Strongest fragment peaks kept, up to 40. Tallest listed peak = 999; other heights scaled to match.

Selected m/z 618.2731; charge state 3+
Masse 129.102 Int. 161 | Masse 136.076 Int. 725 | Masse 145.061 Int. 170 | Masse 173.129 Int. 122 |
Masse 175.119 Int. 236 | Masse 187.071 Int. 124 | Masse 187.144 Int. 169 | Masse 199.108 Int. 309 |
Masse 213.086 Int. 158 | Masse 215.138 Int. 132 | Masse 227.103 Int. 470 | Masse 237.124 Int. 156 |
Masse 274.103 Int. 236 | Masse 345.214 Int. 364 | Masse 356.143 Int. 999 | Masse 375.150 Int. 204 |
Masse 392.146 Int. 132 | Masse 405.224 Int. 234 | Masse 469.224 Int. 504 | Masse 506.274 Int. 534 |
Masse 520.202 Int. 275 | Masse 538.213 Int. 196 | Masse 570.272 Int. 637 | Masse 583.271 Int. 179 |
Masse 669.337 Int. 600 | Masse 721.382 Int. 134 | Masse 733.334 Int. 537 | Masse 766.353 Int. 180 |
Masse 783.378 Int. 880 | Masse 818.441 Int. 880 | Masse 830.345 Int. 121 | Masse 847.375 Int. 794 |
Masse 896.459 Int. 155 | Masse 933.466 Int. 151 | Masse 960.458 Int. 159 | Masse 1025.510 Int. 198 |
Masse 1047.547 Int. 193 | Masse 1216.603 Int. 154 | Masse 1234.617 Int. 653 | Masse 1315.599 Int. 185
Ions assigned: 175.119 is y1; 469.224 is y3; 570.272 is y4; 733.334 is y5; 847.375 is y6; 960.458 is y7; 1315.599 is y10; 145.061 is b2; 274.103 is b3; 375.150 is b4; 538.213 is b5; 405.224 is y3-CH4SO; 506.274 is y4-CH4SO; 669.337 is y5-CH4SO; 783.378 is y6-CH4SO; 830.345 is y6-NH3; 896.459 is y7-CH4SO; 1025.510 is y8-CH4SO; 520.202 is b5-H2O; 356.143 is int. PEE; 583.271 is int. PEEIN; 136.076 is Y immonium
Rank 1: SGETYPEEINYTFM[Oxidation]R 0.99
PTMs: oxidation on M14; Elemental formula: C81H117N19O29S; Precursor mass error: -0.6 ppm; Intensity explained: 65%; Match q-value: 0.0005; Precursor neutral mass: 1851.797 Da

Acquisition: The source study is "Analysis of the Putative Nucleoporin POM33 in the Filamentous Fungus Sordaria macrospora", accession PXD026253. The analysed material came from Sordaria macrospora. Recorded for this sample: material: mycelium; medium: biomalt maize medium (BMM), liquid; time: 3 days growth; extract: anti-TagRFP-T pulldown, in-gel tryptic digest. The peptides come from proteins digested with trypsin. Tandem mass spectra were obtained on Q Exactive HF. Charge deconvolution was applied to those fragments whose charge was readable.